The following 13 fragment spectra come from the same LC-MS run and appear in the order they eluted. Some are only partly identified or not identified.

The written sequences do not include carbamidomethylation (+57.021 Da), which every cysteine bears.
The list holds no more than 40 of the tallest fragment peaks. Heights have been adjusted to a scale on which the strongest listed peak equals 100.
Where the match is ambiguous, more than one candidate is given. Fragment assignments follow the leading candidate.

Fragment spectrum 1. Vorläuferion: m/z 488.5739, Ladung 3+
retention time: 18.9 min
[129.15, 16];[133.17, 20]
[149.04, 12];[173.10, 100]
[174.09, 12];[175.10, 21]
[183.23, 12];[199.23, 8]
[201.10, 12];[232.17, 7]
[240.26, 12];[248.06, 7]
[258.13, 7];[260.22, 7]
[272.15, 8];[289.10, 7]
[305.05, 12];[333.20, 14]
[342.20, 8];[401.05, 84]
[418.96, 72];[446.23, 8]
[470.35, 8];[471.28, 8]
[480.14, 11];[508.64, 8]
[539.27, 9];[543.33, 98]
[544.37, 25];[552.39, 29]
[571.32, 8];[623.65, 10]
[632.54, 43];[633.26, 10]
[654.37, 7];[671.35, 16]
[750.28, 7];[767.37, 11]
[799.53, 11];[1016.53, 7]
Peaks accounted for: 173.10 a2, 175.10 y1, 201.10 b2, 232.17 y2, 272.15 y5(2+), 333.20 y3, 446.23 y4, 471.28 y8-H2O(2+), 480.14 y8(2+), 508.64 y9(2+), 543.33 y5, 544.37 y5 iso1, 552.39 y10(2+), 632.54 y11(2+), 654.37 y6-NH3, 671.35 y6, 799.53 y7, 1016.53 y9
Rank 1: SLCSGCQKPITGR 99%

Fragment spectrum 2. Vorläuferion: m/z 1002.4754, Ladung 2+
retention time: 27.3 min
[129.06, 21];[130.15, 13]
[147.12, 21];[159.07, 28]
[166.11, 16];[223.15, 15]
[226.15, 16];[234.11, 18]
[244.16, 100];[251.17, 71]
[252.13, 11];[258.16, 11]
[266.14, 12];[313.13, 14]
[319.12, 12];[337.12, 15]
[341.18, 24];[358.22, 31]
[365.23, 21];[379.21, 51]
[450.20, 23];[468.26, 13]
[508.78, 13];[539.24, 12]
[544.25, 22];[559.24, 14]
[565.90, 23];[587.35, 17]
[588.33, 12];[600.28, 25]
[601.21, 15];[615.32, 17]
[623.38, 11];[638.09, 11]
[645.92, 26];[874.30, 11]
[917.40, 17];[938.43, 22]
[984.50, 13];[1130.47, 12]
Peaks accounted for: 129.06 y1-H2O, 147.12 y1, 159.07 imm W, 223.15 a2, 226.15 y2-H2O, 244.16 y2, 251.17 b2, 341.18 y3-NH3, 358.22 y3, 379.21 b3, 450.20 b4, 508.78 b9(2+), 544.25 y4, 559.24 a5, 565.90 b10(2+), 587.35 b5, 615.32 y5, 645.92 b11(2+), 874.30 y7, 917.40 b8, 1130.47 b10
Rank 1: LHQAHSQDVNCVAWNPK 99%

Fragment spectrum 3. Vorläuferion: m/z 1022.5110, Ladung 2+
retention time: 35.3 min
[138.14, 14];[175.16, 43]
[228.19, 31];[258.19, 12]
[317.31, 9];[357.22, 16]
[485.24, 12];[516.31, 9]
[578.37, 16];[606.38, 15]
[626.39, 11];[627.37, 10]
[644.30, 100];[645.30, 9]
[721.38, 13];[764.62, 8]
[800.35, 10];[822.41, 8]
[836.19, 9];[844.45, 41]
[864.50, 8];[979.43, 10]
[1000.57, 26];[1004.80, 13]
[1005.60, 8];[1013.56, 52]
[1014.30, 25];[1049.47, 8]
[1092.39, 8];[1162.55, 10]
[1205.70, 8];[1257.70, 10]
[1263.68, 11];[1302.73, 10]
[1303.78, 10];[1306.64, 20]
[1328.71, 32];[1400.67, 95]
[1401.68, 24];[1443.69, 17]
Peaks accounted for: nothing assigned
Rank 1: not identified

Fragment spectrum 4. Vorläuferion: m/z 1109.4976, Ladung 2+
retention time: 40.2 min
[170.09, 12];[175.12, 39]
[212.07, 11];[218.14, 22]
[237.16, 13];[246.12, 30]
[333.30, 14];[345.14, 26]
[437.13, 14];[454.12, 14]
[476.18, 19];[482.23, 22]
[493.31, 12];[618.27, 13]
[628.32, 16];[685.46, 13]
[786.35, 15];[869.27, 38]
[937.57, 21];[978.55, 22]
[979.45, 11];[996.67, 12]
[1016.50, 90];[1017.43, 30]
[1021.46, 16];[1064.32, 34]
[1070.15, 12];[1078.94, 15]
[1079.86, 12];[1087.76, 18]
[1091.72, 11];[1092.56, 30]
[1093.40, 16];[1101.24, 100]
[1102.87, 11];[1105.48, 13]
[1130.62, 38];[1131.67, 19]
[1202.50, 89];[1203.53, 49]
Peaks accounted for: nothing assigned
Rank 1: unidentified

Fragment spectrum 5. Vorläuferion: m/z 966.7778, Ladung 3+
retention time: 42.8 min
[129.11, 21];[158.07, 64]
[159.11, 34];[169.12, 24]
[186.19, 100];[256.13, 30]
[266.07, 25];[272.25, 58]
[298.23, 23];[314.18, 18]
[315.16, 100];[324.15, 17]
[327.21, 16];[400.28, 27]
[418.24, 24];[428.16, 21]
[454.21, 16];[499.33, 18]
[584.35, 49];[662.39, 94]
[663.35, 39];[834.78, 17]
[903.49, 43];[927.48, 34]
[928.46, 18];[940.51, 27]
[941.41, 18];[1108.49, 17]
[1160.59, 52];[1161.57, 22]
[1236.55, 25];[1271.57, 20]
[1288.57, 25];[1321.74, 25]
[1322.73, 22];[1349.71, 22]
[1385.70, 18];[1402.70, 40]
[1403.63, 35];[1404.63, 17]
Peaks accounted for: 158.07 a2, 159.11 imm W, 169.12 b2-NH3, 186.19 b2, 272.25 y2, 315.16 b3, 400.28 y3, 428.16 b4, 499.33 y4, 662.39 y5, 663.35 y5 iso1, 834.78 y13(2+), 940.51 y7, 941.41 y7 iso1, 1160.59 y9, 1161.57 y9 iso1, 1236.55 y19(2+), 1271.57 y10-NH3, 1288.57 y10, 1385.70 y11-NH3, 1402.70 y11, 1403.63 y11 iso1
Rank 1: NAELAWCQEEHKNQGYYDYVKPR 99%

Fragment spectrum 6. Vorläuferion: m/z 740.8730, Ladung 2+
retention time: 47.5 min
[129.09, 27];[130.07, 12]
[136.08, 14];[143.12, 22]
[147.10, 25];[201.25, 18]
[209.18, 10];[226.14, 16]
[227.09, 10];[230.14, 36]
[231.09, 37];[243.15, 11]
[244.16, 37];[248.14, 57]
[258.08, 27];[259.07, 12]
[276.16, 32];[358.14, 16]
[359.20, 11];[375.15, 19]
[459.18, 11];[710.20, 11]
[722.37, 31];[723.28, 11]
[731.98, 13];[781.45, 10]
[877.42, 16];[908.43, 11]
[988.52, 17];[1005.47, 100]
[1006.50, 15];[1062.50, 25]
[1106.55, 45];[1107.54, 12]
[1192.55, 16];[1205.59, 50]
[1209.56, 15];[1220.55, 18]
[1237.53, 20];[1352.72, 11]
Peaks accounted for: 129.09 y1-H2O, 147.10 y1, 226.14 y2-H2O, 244.16 y2, 248.14 a2, 258.08 b2-H2O, 276.16 b2, 358.14 y3 or b3-NH3, 375.15 b3, 459.18 b4-NH3, 731.98 precursor-H2O(2+), 781.45 b7, 908.43 y9, 988.52 y10-NH3, 1005.47 y10, 1006.50 y10 iso1, 1106.55 y11, 1107.54 y11 iso1, 1205.59 y12, 1209.56 a12, 1220.55 b12-NH3, 1237.53 b12, 1352.72 y13
Rank 1: QFVTPADVVSGNPK and a sodium ion in place of a proton (+21.982 Da), position not fixed by the fragments 90%

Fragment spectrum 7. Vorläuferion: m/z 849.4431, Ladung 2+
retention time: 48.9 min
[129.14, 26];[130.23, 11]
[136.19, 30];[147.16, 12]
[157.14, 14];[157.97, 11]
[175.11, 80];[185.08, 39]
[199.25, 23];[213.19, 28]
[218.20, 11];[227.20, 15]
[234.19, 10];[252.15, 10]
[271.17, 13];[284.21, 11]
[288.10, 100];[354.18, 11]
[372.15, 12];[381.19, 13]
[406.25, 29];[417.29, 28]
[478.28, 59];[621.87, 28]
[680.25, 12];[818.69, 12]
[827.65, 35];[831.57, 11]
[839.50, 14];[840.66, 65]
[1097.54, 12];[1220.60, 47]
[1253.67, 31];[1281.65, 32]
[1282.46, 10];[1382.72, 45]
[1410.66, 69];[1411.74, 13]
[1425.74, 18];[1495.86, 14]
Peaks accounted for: 157.14 y1-H2O, 175.11 y1, 185.08 a2, 213.19 b2, 271.17 y2-NH3, 284.21 b3, 288.10 y2, 417.29 y3, 478.28 b5, 831.57 y7, 840.66 precursor-H2O(2+), 1220.60 y10, 1253.67 a12, 1281.65 b12, 1282.46 b12 iso1, 1382.72 a13, 1410.66 b13, 1411.74 b13 iso1
Rank 1: VLAGDKNFITAEELR, carrying a sodium ion in place of a proton (+21.982 Da) at an undetermined site 90%

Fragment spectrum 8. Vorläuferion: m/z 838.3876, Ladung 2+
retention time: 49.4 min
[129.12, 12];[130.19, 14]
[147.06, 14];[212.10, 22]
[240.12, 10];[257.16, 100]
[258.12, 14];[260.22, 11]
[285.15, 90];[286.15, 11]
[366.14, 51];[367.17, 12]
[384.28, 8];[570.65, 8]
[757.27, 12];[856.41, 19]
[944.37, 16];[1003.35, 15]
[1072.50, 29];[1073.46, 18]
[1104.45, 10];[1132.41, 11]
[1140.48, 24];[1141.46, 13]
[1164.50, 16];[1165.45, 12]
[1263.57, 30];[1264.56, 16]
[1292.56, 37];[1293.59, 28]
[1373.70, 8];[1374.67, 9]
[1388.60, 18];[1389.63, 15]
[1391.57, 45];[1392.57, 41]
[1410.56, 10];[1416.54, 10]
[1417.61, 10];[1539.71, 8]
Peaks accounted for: 129.12 y1-H2O, 147.06 y1, 257.16 a2, 260.22 y2, 285.15 b2, 366.14 b3-H2O, 367.17 b3-H2O iso1, 384.28 b3, 856.41 y7-H2O, 1003.35 b9, 1072.50 y9, 1073.46 y9 iso1, 1140.48 b10, 1141.46 b10 iso1, 1292.56 y11, 1293.59 y11 iso1, 1373.70 y12-H2O, 1374.67 y12-NH3, 1388.60 a12, 1391.57 y12, 1392.57 y12 iso1, 1416.54 b12, 1417.61 b12 iso1
Rank 1: HFVGYPTNSDFELK with a sodium ion in place of a proton (+21.982 Da) (unlocalised) 90%

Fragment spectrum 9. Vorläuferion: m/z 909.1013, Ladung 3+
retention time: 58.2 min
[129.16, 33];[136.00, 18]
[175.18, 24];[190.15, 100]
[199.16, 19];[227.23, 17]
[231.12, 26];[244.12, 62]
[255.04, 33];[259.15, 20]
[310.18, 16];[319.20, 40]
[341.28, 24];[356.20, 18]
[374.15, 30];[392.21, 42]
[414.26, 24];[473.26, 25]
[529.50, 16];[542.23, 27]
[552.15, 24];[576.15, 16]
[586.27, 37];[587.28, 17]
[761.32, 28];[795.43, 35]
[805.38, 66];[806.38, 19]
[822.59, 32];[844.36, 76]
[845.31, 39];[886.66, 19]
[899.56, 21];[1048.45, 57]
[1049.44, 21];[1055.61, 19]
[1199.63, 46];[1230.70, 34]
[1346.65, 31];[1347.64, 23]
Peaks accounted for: nothing assigned
Rank 1: not identified

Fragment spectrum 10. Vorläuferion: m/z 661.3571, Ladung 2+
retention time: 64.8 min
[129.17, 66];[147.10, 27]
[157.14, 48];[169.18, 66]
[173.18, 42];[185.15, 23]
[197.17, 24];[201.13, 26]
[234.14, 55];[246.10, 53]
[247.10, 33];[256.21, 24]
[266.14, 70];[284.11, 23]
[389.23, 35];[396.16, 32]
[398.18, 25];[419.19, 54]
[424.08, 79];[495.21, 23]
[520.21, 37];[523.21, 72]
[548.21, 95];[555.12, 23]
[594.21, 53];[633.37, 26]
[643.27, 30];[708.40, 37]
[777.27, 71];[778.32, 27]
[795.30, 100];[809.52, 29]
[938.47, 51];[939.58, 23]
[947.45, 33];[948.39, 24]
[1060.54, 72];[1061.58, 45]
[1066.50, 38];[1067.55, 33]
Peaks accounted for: 129.17 a2 or y1-H2O, 147.10 y1, 157.14 b2, 234.14 y2, 256.21 b3, 938.47 y8, 939.58 y8 iso1, 1066.50 y9
Rank 1: GVVQELQQAISK, carrying a sodium ion in place of a proton (+21.982 Da) at an undetermined site 40%

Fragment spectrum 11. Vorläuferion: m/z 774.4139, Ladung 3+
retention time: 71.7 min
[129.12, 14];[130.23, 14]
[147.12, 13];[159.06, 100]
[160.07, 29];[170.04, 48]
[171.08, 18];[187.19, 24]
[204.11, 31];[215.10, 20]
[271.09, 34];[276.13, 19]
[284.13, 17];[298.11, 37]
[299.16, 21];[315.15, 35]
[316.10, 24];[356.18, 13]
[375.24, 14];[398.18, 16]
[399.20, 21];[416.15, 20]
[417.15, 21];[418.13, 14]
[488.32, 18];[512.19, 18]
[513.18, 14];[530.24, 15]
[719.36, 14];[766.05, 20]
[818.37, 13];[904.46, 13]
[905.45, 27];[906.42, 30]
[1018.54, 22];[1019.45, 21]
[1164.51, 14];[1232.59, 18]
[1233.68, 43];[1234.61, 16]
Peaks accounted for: nothing assigned
Rank 1: no confident match

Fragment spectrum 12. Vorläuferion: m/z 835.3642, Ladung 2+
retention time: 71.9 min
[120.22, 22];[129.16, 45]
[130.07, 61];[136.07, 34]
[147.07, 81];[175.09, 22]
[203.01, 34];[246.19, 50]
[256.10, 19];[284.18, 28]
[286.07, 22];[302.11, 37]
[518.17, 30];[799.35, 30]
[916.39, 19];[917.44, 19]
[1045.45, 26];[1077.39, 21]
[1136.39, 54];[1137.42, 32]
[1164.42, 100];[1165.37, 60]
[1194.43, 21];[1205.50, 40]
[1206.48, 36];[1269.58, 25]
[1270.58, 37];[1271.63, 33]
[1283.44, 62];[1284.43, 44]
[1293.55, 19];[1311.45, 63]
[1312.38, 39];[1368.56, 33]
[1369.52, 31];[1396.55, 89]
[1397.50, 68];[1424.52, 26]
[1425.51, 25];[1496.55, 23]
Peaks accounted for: 120.22 imm F, 129.16 y1-H2O, 130.07 y1-NH3, 136.07 imm Y, 147.07 y1, 175.09 a2, 203.01 b2, 246.19 y2, 284.18 b3-H2O, 302.11 b3, 916.39 y7, 1045.45 y8, 1164.42 b9, 1165.37 b9 iso1, 1205.50 y9, 1206.48 y9 iso1, 1293.55 b10-H2O, 1311.45 b10, 1312.38 b10 iso1, 1368.56 y10, 1369.52 y10 iso1, 1424.52 b11, 1425.51 b11 iso1
Rank 1: SDVYCEVCEFLVK plus a sodium ion in place of a proton (+21.982 Da), site not determined 90%

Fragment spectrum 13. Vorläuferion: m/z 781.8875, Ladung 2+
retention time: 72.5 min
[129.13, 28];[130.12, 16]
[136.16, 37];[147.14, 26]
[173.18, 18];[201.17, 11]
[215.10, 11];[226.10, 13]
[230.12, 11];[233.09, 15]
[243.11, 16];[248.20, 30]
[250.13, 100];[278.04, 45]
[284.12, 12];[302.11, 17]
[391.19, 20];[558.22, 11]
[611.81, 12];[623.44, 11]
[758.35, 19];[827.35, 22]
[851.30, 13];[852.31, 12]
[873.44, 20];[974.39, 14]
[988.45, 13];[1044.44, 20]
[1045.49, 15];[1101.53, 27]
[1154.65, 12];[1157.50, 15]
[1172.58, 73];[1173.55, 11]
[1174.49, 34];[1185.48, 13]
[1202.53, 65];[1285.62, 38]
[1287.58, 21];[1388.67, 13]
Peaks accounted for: 129.13 y1-H2O, 136.16 imm Y, 147.14 y1, 230.12 y2-H2O, 248.20 y2, 250.13 a2, 278.04 b2, 391.19 b3, 558.22 b5-NH3, 827.35 b7, 851.30 y7, 974.39 b8, 988.45 y8, 1101.53 y9, 1154.65 y10-H2O, 1172.58 y10, 1173.55 y10 iso1, 1174.49 a10, 1185.48 b10-NH3, 1202.53 b10, 1285.62 y11, 1287.58 a11, 1388.67 a12
Rank 1: NYIALDDFVEITK, carrying a sodium ion in place of a proton (+21.982 Da) at an undetermined site 90%

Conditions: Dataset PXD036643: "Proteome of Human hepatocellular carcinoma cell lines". The specimen is from Homo sapiens. The sample: run type: fraction series; strain: HCCLM3; material: cultured cells; health: hepatocellular carcinoma; medium: DMEM with 10% fetal bovine serum; extract: whole-cell lysate tryptic peptides, high-pH reversed-phase fractionated; fraction: 4. The digesting enzyme was trypsin. Instrument and fragmentation method: Q Exactive HF, HCD. MS2 resolution: low (0.5 m/z tolerance).